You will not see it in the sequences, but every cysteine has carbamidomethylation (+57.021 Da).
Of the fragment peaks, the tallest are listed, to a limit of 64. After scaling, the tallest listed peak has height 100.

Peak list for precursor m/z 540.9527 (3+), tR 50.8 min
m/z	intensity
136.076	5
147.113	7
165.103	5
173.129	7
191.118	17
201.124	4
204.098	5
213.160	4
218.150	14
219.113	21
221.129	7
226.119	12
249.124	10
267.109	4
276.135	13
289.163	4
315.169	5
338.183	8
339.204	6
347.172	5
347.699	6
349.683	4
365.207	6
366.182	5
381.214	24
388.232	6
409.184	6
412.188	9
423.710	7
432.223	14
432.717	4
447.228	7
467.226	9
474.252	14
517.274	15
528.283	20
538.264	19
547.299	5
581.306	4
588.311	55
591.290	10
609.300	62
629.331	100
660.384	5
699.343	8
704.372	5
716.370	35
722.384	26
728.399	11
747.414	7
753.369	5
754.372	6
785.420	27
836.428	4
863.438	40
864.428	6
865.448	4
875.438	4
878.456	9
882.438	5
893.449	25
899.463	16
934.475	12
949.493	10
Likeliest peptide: TVHEAALNGVTFYAK
Confidence: very high
Mods: none | Calculated mass: 1619.8308 Da | Protein match: Terpene cyclase/mutase family member (Lss, G3H8Y0) | Protein positions: 74-88 | Taxon: Cricetulus griseus | Measured neutral mass: 1619.836 Da
Marked peaks: 147.113 y1 | 218.150 y2 | 381.214 y3 | 528.283 y4 | 629.331 y5 | 315.169 y5^2 | 728.399 y6 | 785.420 y7 | 899.463 y8 | 201.124 b2 | 338.183 b3 | 467.226 b4 | 538.264 b5 | 609.300 b6 | 722.384 b7 | 836.428 b8 | 893.449 b9 | 447.228 b9^2 | 882.438 y8-17 | 591.290 b6-18 | 704.372 b7-18 | 875.438 b9-18 | 173.129 a2 | 581.306 a6 | 221.129 internal TF-28 | 249.124 internal TF | 267.109 internal HE | 409.184 internal HEAA | 412.188 internal TFY | 136.076 Y immonium
Likely also present: FAFQAEVNR, 2+, precursor 541.28. Ions: 219.113 b2 | 289.163 y2 | 366.182 b3 | 388.232 y3 | 517.274 y4 | 588.311 y5 | 716.370 y6 | 863.438 y7 | 934.475 y8

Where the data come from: The sample was sourced from Cricetulus griseus. Recorded for this sample: strain: CHO-K1GS (non-antibody producing); material: cell pellet; medium: CD FortiCHO with 4 mM L-glutamine; treatment: cycloheximide before harvest; dose: 100 µg/ml for 5 min; time: 96 h (exponential phase). The digesting enzyme was trypsin. MS2 spectra: HCD, acquired on Orbitrap Eclipse.